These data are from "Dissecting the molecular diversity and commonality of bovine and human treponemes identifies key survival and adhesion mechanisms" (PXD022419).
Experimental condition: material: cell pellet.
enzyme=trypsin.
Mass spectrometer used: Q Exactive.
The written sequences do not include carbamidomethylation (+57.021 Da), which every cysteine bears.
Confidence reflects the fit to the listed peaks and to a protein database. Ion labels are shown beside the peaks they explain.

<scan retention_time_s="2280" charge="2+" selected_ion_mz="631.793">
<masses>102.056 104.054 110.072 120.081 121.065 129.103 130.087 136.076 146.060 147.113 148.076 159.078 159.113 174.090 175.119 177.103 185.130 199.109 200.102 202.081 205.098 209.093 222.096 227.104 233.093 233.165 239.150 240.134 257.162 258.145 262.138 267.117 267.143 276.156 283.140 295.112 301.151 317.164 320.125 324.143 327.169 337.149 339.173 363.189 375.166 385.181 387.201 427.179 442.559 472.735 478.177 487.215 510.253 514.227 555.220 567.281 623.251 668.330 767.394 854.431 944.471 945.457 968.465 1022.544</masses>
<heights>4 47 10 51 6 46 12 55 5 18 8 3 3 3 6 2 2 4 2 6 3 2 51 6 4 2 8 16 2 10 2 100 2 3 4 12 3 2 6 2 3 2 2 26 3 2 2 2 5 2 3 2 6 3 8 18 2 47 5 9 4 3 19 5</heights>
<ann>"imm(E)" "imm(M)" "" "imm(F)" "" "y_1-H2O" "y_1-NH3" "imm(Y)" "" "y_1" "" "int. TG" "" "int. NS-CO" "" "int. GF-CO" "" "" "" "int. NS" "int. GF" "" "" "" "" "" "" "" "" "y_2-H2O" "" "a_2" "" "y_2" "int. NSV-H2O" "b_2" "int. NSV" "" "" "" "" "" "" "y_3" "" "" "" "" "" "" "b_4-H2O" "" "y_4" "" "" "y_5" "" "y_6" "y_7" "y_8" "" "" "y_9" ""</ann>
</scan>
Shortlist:
#1 MYNSVTGFSEK (99%)
PTMs: none
Elemental formula: C55H83N13O19S
Calculated monoisotopic mass: 1261.5649 Da
Intensity explained: 72%
Bonds covered: 9 of 10
Measured neutral mass: 1261.571 Da
Order taken from the database: M1-Y2